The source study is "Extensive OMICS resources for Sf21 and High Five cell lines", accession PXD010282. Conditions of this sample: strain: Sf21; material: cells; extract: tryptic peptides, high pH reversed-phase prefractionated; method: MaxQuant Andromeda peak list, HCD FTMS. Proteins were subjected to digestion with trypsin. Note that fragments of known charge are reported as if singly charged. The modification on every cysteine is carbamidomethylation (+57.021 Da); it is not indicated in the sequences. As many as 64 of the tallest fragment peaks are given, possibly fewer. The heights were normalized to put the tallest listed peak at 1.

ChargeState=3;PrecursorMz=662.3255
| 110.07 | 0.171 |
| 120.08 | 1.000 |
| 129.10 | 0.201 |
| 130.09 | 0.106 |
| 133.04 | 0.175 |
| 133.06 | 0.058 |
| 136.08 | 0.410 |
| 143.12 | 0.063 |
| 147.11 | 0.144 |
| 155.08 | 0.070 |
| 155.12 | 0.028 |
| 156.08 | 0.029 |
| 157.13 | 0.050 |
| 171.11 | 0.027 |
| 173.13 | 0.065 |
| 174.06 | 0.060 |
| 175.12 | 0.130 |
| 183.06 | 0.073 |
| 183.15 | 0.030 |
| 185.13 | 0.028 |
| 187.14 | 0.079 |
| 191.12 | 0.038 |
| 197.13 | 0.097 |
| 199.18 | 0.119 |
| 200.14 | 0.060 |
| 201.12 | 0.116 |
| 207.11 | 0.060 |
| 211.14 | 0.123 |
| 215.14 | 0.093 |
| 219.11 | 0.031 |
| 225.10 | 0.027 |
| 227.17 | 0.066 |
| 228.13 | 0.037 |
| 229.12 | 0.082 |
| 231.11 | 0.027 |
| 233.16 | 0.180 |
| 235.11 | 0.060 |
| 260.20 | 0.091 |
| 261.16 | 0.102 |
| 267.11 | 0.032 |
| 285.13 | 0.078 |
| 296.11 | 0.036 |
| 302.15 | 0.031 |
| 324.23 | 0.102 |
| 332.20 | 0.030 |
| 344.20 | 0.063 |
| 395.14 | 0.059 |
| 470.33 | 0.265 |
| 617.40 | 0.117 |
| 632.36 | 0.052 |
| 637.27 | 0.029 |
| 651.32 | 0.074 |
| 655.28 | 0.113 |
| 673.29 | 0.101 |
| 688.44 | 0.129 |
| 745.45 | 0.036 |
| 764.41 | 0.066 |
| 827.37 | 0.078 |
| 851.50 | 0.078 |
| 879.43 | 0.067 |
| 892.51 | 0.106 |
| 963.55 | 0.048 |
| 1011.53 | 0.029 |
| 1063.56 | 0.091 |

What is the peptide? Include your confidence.
TN(deam)HFTAPGFCYAFPLLK [probable, 90%]

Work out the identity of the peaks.
imm(H) = 110.07; imm(F) = 120.08; y1-H2O+ = 129.10; y1-NH3+ = 130.09; imm(C(cam)) = 133.04; imm(Y) = 136.08; y1+ = 147.11; internal PG = 155.08; internal PL-CO = 183.15; y3++ = 187.14; internal AF-CO = 191.12; internal LL-CO = 199.18; internal YA-CO = 207.11; internal PL = 211.14; internal AF = 219.11; internal LL = 227.17; internal YA = 235.11; y2+ = 260.20; internal HF = 285.13; internal PGF = 302.15; internal PLL = 324.23; internal CYA = 395.14; y4+ = 470.33; y5+ = 617.40; b6-H2O+ = 655.28; b6+ = 673.29; y6+ = 688.44; b8+ = 827.37; y7+ = 851.50; y8+ = 1011.53

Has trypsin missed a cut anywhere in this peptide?
No.

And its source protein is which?
LOW QUALITY PROTEIN: eIF-2-alpha kinase activator GCN1 (LOC118266886, A0A9R0EI93, Spodoptera frugiperda), residues 966 to 982; it is shared, with other genes numbering 2.